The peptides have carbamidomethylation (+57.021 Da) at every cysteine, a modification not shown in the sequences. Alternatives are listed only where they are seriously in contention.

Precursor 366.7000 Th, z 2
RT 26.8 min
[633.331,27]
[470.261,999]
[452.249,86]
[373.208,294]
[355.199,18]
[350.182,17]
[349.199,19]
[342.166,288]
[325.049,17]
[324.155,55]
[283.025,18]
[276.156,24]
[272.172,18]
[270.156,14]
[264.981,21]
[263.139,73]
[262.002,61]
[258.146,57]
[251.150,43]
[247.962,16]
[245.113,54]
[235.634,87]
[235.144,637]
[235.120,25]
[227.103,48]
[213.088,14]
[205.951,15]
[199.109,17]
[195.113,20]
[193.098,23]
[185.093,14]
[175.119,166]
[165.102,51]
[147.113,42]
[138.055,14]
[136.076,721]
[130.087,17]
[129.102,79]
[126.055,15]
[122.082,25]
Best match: YVPEPK (35%) / YVPPEK (5%)
Precursor neutral mass: 731.385 Da
Marked peaks (top candidate): 129.102 y_1-H2O, 130.087 y_1-NH3, 136.076 immonium Y, 147.113 y_1, 199.109 int PE-CO, 227.103 int PE, 235.144 a_2, 235.634 y_4++, 263.139 b_2, 324.155 int PEP, 355.199 y_3-H2O, 373.208 y_3, 452.249 y_4-H2O, 470.261 y_4

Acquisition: The sample originates from Homo sapiens. Dissociation method: HCD.